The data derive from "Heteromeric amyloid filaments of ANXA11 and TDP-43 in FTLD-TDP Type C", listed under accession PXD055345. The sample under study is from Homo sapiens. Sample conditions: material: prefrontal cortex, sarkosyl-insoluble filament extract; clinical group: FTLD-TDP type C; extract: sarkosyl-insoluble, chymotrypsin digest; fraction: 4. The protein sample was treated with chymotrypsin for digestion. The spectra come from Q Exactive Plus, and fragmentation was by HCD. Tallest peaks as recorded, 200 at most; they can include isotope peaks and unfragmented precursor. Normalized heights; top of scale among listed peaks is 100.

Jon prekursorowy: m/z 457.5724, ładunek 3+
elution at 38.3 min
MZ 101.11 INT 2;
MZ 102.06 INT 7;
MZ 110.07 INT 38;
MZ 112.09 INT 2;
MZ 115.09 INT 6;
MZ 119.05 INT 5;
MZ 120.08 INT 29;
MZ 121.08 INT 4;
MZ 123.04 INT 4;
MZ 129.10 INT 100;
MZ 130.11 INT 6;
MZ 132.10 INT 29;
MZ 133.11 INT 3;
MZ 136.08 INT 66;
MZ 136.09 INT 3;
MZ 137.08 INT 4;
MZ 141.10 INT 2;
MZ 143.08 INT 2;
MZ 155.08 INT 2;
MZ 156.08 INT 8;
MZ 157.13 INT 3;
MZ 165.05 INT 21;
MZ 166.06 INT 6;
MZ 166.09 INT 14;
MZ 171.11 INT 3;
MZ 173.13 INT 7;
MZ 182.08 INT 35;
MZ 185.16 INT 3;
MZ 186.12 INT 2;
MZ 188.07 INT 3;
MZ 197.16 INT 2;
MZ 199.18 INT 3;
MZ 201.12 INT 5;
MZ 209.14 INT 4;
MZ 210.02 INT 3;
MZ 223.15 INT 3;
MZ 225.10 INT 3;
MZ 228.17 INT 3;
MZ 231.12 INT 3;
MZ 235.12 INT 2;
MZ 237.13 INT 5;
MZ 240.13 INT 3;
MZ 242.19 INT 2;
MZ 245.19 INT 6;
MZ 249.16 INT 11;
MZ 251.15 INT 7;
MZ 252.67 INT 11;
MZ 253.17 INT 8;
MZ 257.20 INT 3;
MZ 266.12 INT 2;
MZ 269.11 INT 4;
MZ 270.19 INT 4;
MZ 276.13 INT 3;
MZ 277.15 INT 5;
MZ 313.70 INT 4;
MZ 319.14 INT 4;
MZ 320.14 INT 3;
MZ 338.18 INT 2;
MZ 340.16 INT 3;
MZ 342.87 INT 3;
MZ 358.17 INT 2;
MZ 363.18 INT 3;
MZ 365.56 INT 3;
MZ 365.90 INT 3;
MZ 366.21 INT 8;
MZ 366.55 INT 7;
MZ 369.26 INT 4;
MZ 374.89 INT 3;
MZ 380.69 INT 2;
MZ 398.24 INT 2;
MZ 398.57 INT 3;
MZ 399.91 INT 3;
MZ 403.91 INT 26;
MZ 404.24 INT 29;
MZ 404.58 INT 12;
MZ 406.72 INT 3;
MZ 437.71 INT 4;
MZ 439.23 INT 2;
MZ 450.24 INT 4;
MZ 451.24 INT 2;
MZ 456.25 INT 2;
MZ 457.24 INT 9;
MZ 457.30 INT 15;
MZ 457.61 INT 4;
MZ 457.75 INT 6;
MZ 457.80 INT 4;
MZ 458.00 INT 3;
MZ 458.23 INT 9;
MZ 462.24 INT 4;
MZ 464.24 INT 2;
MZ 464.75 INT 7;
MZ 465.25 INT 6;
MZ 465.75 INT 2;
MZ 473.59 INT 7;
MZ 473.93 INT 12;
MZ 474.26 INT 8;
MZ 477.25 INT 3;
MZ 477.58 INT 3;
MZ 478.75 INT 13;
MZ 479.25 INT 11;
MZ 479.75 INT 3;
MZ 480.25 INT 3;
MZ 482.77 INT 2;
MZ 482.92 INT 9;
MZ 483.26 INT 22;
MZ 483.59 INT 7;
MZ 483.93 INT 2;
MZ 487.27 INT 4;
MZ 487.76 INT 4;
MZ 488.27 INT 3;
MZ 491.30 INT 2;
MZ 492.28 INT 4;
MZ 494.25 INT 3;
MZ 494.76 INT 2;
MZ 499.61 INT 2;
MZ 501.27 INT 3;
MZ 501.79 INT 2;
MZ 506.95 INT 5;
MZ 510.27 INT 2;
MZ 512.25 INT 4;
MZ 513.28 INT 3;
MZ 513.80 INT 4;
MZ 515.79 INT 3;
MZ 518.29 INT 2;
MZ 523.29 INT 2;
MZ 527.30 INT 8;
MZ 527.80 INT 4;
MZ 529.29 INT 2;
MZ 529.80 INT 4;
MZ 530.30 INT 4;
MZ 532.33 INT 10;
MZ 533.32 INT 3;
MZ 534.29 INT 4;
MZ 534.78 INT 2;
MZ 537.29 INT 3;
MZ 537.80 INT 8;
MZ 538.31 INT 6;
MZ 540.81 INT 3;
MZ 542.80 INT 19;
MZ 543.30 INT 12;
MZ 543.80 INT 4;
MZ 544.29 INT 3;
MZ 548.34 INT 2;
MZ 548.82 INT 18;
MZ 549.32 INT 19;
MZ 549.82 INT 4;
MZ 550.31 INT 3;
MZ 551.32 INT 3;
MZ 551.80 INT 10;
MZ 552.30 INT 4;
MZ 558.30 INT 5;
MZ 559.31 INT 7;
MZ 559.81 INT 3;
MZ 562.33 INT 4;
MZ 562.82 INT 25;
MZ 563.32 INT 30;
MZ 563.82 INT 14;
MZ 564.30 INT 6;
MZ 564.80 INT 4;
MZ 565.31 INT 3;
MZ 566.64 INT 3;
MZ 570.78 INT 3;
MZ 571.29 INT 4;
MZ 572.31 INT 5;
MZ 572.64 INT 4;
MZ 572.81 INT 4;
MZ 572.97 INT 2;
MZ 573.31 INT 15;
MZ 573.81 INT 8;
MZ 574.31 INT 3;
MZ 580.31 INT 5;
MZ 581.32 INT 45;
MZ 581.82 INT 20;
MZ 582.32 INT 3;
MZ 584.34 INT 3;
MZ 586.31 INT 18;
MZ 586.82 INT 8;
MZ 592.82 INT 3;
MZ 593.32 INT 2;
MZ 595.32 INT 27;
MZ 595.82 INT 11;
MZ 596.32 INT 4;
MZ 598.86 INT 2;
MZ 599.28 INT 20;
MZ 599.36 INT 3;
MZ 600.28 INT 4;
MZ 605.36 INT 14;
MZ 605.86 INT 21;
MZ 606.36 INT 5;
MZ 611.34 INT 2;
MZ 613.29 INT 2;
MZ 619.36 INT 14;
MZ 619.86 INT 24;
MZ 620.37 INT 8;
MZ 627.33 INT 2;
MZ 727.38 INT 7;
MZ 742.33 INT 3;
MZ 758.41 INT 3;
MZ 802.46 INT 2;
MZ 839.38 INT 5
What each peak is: 182.08 (y1 +Y); 269.11 (y2 +S); 613.29 (y5 +RST); 742.33 (y6 +E); 839.38 (y7 +P); 270.19 (b2 +IR); 369.26 (b3 +V); 532.33 (b4 +Y); 758.41 (b6 +PE); 501.27 (b8 2+ +RS); 551.80 (b9 2+ +T); 595.32 (b10 2+ +S); 253.17 (b2-NH3); 492.28 (b8-H2O 2+); 542.80 (b9-H2O 2+); 586.31 (b10-H2O 2+); 102.06 (E immonium); 112.09 (R-NH3 immonium); 136.08 (Y immonium); 137.08 (Y immonium isotope); 533.32 (b4 isotope); 543.30 (b9-H2O 2+ isotope); 543.80 (b9-H2O 2+ 2nd isotope); 544.29 (b9-H2O 2+ 3rd isotope); 552.30 (b9 2+ isotope); 586.82 (b10-H2O 2+ isotope); 595.82 (b10 2+ isotope); 596.32 (b10 2+ 2nd isotope)
Proposed sequence: IRVYPERSTSY, probability 99%
Chemical formula: C61H95N17O19
Theoretical neutral mass: 1369.6990 Da
Error: -2.7 ppm
Cleavages seen: 8 of 10
Protein: Serine/arginine-rich splicing factor 9 (SRSF9, Q13242)
Species: Homo sapiens
Order not shown by the fragments: I1-R2, R7-S8